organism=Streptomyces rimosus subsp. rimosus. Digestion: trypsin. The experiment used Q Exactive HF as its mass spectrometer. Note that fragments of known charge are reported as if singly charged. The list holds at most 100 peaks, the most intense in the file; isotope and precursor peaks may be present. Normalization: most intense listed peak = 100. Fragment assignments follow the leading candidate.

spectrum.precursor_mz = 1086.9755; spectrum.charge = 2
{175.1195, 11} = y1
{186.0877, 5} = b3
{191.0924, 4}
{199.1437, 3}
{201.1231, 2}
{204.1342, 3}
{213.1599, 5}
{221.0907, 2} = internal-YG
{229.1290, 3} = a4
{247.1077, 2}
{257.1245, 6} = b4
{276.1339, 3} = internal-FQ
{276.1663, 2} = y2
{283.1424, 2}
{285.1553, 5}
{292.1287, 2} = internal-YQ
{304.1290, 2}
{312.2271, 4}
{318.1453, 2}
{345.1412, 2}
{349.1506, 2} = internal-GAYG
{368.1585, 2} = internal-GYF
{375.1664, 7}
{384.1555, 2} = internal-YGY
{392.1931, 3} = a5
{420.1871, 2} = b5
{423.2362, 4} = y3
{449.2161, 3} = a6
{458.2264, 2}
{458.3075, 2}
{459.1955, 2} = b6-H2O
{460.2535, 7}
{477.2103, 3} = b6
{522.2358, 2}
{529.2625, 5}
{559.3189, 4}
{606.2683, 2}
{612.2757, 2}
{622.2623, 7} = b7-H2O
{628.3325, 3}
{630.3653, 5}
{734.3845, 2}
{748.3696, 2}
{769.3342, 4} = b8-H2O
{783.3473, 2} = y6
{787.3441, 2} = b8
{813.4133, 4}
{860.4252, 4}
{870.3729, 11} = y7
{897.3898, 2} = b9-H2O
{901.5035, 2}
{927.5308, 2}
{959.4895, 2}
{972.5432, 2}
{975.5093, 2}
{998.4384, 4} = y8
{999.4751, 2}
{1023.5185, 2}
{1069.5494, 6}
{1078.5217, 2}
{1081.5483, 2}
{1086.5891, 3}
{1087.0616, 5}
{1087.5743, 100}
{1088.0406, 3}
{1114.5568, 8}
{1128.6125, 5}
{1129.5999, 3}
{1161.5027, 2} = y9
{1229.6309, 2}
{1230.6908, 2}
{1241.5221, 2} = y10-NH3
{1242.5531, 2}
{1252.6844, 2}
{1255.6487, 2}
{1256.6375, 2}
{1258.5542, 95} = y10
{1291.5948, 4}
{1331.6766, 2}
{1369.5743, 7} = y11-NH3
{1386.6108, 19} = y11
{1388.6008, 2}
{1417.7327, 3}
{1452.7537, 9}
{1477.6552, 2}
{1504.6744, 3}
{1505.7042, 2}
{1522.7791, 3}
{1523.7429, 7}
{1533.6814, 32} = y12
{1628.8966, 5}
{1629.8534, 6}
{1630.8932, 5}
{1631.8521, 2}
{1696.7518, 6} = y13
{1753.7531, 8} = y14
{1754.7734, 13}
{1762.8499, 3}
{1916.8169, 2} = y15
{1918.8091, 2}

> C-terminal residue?
Residue: arginine (R).

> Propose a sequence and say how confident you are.
GAGAYGYFQPYQSC[Carbamidomethyl]AEFTR
Confidence: almost certain, 99%
Alternatives: none in contention